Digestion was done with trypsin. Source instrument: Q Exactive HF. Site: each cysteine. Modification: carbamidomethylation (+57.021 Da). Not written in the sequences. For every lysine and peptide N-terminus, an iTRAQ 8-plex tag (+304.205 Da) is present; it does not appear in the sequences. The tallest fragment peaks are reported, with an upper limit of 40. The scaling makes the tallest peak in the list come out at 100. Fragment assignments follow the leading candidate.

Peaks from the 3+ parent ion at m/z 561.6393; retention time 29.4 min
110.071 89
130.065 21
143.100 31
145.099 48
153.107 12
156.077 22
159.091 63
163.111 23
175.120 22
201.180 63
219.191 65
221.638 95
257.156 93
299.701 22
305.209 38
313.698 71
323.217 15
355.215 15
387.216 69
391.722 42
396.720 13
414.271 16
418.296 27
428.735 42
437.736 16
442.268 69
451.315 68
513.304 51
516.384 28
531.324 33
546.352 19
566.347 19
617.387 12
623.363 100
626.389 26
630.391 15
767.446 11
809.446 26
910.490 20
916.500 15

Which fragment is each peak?
451.315	y1
566.347	y2
623.363	y3
809.446	y4
910.490	y5
442.268	b1
221.638	b1^2
513.304	b2
257.156	b2^2
626.389	b3
313.698	b3^2
387.216	b4^2
437.736	b5^2
428.735	b5-H2O^2
414.271	a1
110.071	imm(H)
159.091	imm(W)
305.209	cleaved tag

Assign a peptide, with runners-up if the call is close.
1. HALM[Oxidation]TWGDK [99%]

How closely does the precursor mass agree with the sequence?
Compared with the calculated m/z (561.6430), the error amounts to -6.6 ppm.